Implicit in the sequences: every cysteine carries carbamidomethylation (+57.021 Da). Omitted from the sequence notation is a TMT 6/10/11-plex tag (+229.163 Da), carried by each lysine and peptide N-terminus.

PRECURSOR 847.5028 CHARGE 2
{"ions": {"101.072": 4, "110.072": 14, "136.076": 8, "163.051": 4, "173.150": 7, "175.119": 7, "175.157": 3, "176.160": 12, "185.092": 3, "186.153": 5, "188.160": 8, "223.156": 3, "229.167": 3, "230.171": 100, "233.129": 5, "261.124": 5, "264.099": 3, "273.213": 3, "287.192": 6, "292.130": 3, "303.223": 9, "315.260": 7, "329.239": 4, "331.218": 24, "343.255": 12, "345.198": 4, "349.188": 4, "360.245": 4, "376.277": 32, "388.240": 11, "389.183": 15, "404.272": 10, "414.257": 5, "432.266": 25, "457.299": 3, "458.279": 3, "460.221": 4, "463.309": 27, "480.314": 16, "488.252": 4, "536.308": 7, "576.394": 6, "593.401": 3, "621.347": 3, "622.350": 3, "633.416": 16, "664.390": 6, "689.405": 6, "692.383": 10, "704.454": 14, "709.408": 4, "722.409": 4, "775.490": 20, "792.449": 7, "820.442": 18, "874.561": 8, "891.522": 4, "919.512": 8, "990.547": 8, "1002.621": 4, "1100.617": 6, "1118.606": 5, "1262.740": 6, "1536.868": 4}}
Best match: TTPYQVAAGISK
Assignment confidence: confident
PTMs: only the fixed ones
Elemental formula: C71[13C]8H130N16[15N]2O22
Theoretical neutral mass: 1692.9816 Da
Protein match: Threonine--tRNA ligase 2, cytoplasmic (Tars3, Q8BLY2)
Position in protein: 167-178
Organism: Mus musculus
Measured neutral mass: 1692.991 Da
Order not shown by the fragments: P3-Y4
Peaks accounted for: {"230.171": "whole tag", "376.277": "y1", "463.309": "y2", "432.266": "b2", "331.218": "b1", "775.490": "y6", "820.442": "b5", "633.416": "y4", "389.183": "int(PYQ)", "704.454": "y5", "404.272": "a2", "692.383": "b4", "303.223": "a1", "874.561": "y7", "136.076": "immonium Y", "919.512": "b6", "990.547": "b7", "792.449": "a5", "664.390": "a4", "1262.740": "y10", "576.394": "y3", "233.129": "int(PY-CO)", "414.257": "b2-H2O", "1118.606": "b9", "261.124": "int(PY)", "488.252": "int(PYQV)", "1002.621": "y8", "101.072": "immonium Q", "891.522": "a6", "292.130": "int(YQ)"}

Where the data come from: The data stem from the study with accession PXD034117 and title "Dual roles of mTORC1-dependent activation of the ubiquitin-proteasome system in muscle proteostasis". The sample material stems from Mus musculus. Sample details: material: skeletal muscle. Proteolytic enzyme: trypsin. The mass spectrometer was Q Exactive HF.